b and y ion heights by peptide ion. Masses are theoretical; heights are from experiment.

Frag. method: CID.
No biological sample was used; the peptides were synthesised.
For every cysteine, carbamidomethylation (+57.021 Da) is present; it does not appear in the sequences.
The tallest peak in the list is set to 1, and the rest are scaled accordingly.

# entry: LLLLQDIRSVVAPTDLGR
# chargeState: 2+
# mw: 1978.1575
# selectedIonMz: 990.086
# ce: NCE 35
340.259: 0.027 [b3]
345.224: 0.379 [y3]
453.344: 0.016 [b4]
460.251: 0.014 [y4]
464.267: 0.002 [y9++]
526.827: 0.005 [b9++]
561.299: 0.007 [y5]
576.361: 0.004 [b10++]
581.402: 0.010 [b5]
585.833: 0.031 [y11++]
642.375: 1.000 [y12++]
658.352: 0.147 [y6]
661.414: 0.007 [b12++]
696.429: 0.027 [b6]
699.889: 0.034 [y13++]
709.940: 0.001 [b13++]
729.389: 0.150 [y7]
760.464: 0.003 [b14++]
763.918: 0.023 [y14++]
809.513: 0.013 [b7]
820.460: 0.024 [y15++]
828.457: 0.120 [y8]
874.519: 0.004 [b16++]
877.002: 0.029 [y16++]
927.526: 0.066 [y9]
933.544: 0.013 [y17++]
965.614: 0.068 [b8]
1014.558: 0.179 [y10]
1052.646: 0.029 [b9]
1151.715: 0.042 [b10]
1170.659: 0.012 [y11]
1250.783: 0.136 [b11]
1283.743: 0.066 [y12]
1321.820: 0.211 [b12]
1398.770: 0.008 [y13]
1418.873: 0.006 [b13]
1519.921: 0.016 [b14]
1526.828: 0.011 [y14]
1634.948: 0.622 [b15]
1639.913: 0.006 [y15]
1748.032: 0.008 [b16]
1752.997: 0.001 [y16]
1805.053: 0.038 [b17]
$$$$

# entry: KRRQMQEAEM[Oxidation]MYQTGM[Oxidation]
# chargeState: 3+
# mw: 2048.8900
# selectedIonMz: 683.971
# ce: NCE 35
221.156: 0.001 [b3++]
223.075: 0.049 [y2]
285.185: 0.003 [b4++]
285.203: 0.003 [b2]
324.122: 0.103 [y3]
350.705: 0.007 [b5++]
441.304: 0.004 [b3]
452.181: 0.029 [y4]
479.256: 0.042 [b7++]
514.775: 0.019 [b8++]
569.363: 0.008 [b4]
579.296: 0.073 [b9++]
615.244: 0.034 [y5]
652.814: 0.063 [b10++]
700.404: 0.001 [b5]
718.334: 0.137 [b11++]
746.285: 0.010 [y6]
799.865: 0.362 [b12++]
828.462: 0.012 [b6]
863.895: 1.000 [b13++]
883.354: 0.017 [y14++]
893.320: 0.031 [y7]
914.419: 0.242 [b14++]
942.929: 0.825 [b15++]
957.505: 0.004 [b7]
961.405: 0.025 [y15++]
1022.363: 0.004 [y8]
1028.542: 0.001 [b8]
1093.400: 0.005 [y9]
1157.584: 0.004 [b9]
1222.443: 0.001 [y10]
1481.542: 0.001 [y12]
1598.724: 0.001 [b12]
$$$$

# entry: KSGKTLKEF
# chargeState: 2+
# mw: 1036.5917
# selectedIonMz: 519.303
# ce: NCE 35
166.086: 0.106 [y1]
216.134: 0.044 [b2]
372.242: 0.145 [b7++]
401.251: 0.095 [b4]
411.740: 0.057 [y7++]
423.224: 0.188 [y3]
436.764: 1.000 [b8++]
455.256: 0.350 [y8++]
502.298: 0.703 [b5]
615.382: 0.192 [b6]
637.356: 0.088 [y5]
743.477: 0.268 [b7]
822.472: 0.233 [y7]
872.520: 0.017 [b8]
909.504: 0.393 [y8]
$$$$

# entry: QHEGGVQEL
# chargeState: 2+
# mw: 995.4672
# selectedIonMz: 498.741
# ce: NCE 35
255.109: 0.001 [b5++]
261.145: 0.166 [y2]
266.125: 0.005 [b2]
304.643: 0.009 [b6++]
368.672: 0.030 [b7++]
389.203: 0.054 [y3]
395.167: 0.013 [b3]
433.194: 1.000 [b8++]
434.712: 0.011 [y8++]
452.189: 0.007 [b4]
488.271: 0.005 [y4]
509.210: 0.006 [b5]
545.293: 0.003 [y5]
602.314: 0.006 [y6]
608.279: 0.152 [b6]
731.357: 0.006 [y7]
736.337: 0.279 [b7]
865.380: 0.035 [b8]
868.416: 0.001 [y8]
$$$$

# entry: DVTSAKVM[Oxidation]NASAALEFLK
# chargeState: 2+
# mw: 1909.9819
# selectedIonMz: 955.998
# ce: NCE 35
316.150: 0.046 [b3]
403.182: 0.026 [b4]
407.265: 0.131 [y3]
474.219: 0.079 [b5]
475.271: 0.041 [y9++]
517.253: 0.083 [b10++]
532.293: 0.034 [y10++]
536.308: 0.151 [y4]
596.287: 0.081 [b12++]
602.314: 0.071 [b6]
631.806: 0.084 [b13++]
649.392: 0.137 [y5]
655.345: 0.031 [y12++]
688.348: 0.107 [b14++]
701.383: 0.392 [b7]
719.392: 0.188 [y13++]
720.429: 0.271 [y6]
752.869: 0.089 [b15++]
754.911: 0.111 [y14++]
791.466: 0.180 [y7]
798.427: 0.340 [y15++]
826.403: 0.145 [b16++]
848.418: 0.191 [b8]
848.951: 0.455 [y16++]
878.498: 0.316 [y8]
898.485: 1.000 [y17++]
962.461: 0.024 [b9]
1033.498: 0.092 [b10]
1063.578: 0.234 [y10]
1120.530: 0.066 [b11]
1191.567: 0.077 [b12]
1210.614: 0.375 [y11]
1262.604: 0.089 [b13]
1309.682: 0.415 [y12]
1375.689: 0.070 [b14]
1437.777: 0.140 [y13]
1504.731: 0.078 [b15]
1508.814: 0.028 [y14]
1595.846: 0.030 [y15]
1651.800: 0.060 [b16]
1696.894: 0.005 [y16]
1764.884: 0.041 [b17]
$$$$

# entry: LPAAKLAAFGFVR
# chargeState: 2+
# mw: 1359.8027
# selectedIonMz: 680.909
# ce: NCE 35
211.144: 0.022 [b2]
274.187: 0.030 [y2]
282.181: 0.069 [b3]
333.221: 0.004 [b7++]
353.218: 0.168 [b4]
384.214: 0.037 [y7++]
421.256: 0.069 [y3]
442.274: 0.004 [b9++]
470.784: 0.018 [b10++]
478.277: 0.209 [y4]
481.313: 0.301 [b5]
504.803: 0.070 [y9++]
540.322: 0.139 [y10++]
544.319: 0.038 [b11++]
575.840: 0.186 [y11++]
594.397: 0.306 [b6]
624.367: 0.788 [y12++]
625.346: 0.389 [y5]
665.434: 0.305 [b7]
696.383: 0.439 [y6]
736.472: 0.168 [b8]
767.420: 0.796 [y7]
880.504: 1.000 [y8]
883.540: 0.140 [b9]
940.561: 0.081 [b10]
1008.599: 0.280 [y9]
1079.636: 0.249 [y10]
1087.630: 0.038 [b11]
1150.673: 0.151 [y11]
1186.698: 0.116 [b12]
1247.726: 0.018 [y12]
$$$$

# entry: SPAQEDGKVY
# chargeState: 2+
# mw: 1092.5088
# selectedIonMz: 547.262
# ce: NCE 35
182.081: 0.333 [y1]
185.092: 0.114 [b2]
256.129: 0.173 [b3]
281.150: 0.342 [y2]
291.150: 0.001 [y5++]
355.671: 0.033 [y6++]
384.188: 0.237 [b4]
407.190: 0.140 [b8++]
409.245: 0.041 [y3]
419.701: 0.021 [y7++]
455.219: 0.181 [y8++]
456.725: 0.944 [b9++]
466.266: 0.283 [y4]
503.746: 0.311 [y9++]
513.230: 0.184 [b5]
581.293: 0.244 [y5]
628.257: 0.294 [b6]
685.279: 0.075 [b7]
710.336: 0.516 [y6]
813.374: 1.000 [b8]
838.394: 0.197 [y7]
909.431: 0.239 [y8]
912.442: 0.869 [b9]
1006.484: 0.005 [y9]
$$$$

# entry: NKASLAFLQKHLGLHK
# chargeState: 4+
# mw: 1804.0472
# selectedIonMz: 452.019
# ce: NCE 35
147.113: 0.048 [y1]
152.097: 0.001 [y4+++]
199.132: 0.071 [y3++]
201.111: 0.051 [b4++]
235.478: 0.036 [y6+++]
243.145: 0.134 [b2]
257.653: 0.022 [b5++]
278.177: 0.011 [y7+++]
284.172: 0.161 [y2]
284.184: 0.161 [y5++]
293.171: 0.060 [b6++]
314.182: 0.051 [b3]
320.863: 0.019 [y8+++]
352.714: 0.274 [y6++]
366.706: 0.080 [b7++]
397.256: 0.033 [y3]
407.580: 0.241 [y10+++]
413.572: 0.143 [b11+++]
416.761: 0.080 [y7++]
431.259: 0.261 [y11+++]
454.277: 0.024 [y4]
468.954: 0.040 [y12+++]
470.273: 0.022 [b13+++]
480.791: 0.099 [y8++]
487.277: 0.045 [b9++]
497.965: 0.109 [y13+++]
514.298: 0.416 [b5]
537.333: 0.316 [y9++]
551.324: 0.069 [b10++]
553.654: 0.832 [b15+++]
564.342: 0.138 [y15+++]
567.361: 0.154 [y5]
585.336: 0.582 [b6]
610.867: 1.000 [y10++]
619.854: 0.174 [b11++]
646.385: 0.222 [y11++]
676.396: 0.029 [b12++]
702.927: 0.025 [y12++]
704.420: 0.056 [y6]
732.404: 0.188 [b7]
746.443: 0.018 [y13++]
761.449: 0.034 [b14++]
781.962: 0.008 [y14++]
829.978: 0.001 [b15++]
832.515: 0.014 [y7]
845.488: 0.014 [b8]
960.574: 0.004 [y8]
973.547: 0.005 [b9]
1073.658: 0.002 [y9]
1101.641: 0.014 [b10]
$$$$

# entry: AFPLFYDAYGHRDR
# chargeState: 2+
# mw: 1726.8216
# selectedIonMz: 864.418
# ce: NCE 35
290.146: 0.042 [y2]
316.166: 0.073 [b3]
429.250: 0.141 [b4]
437.718: 0.314 [y7++]
446.247: 0.033 [y3]
495.231: 0.036 [y8++]
576.318: 0.188 [b5]
583.306: 0.057 [y4]
640.327: 0.058 [y5]
641.798: 0.129 [b11++]
650.297: 0.106 [y10++]
706.839: 0.006 [y11++]
739.381: 0.146 [b6]
755.365: 1.000 [y12++]
777.362: 0.123 [b13++]
803.391: 0.085 [y6]
828.900: 0.143 [y13++]
854.408: 0.363 [b7]
874.428: 0.714 [y7]
925.445: 0.058 [b8]
989.455: 0.071 [y8]
1088.509: 0.055 [b9]
1145.530: 0.029 [b10]
1152.518: 0.056 [y9]
1282.589: 0.229 [b11]
1299.587: 0.042 [y10]
1412.671: 0.011 [y11]
1438.690: 0.090 [b12]
1509.723: 0.019 [y12]
1553.717: 0.951 [b13]
$$$$